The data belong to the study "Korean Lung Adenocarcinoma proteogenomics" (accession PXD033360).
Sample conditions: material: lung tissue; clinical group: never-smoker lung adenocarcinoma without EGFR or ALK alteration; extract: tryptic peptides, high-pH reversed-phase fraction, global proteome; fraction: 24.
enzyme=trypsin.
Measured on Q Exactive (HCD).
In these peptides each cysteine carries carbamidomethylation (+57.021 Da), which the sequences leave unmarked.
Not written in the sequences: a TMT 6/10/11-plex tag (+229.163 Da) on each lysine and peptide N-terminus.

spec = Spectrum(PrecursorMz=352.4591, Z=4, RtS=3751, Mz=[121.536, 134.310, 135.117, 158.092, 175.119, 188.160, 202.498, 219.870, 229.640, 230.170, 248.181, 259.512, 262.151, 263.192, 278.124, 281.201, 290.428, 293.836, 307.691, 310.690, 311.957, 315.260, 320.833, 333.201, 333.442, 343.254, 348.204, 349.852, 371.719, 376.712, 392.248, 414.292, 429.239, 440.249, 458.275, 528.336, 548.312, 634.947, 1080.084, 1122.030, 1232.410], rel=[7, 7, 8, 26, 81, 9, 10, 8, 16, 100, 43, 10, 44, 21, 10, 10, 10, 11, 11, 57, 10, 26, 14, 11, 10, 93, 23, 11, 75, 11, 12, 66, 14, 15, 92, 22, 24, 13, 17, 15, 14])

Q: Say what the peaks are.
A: {"y1+ +R": 175.119, "y2+ +S": 262.151, "y4+ +PV": 458.275, "y4++": 229.640, "y5++ +R": 307.691, "y6++ +Q": 371.719, "y7++ +H": 440.249, "y7+++": 293.836, "b1+ +L": 343.254, "b2+ +A": 414.292, "b3+ +N": 528.336, "b4++ +H": 333.201, "y1-NH3+": 158.092, "a1+": 315.260, "precursor-NH3++++": 348.204, "cleaved tag": 230.170}

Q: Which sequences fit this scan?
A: LANHQRPVSR, 99%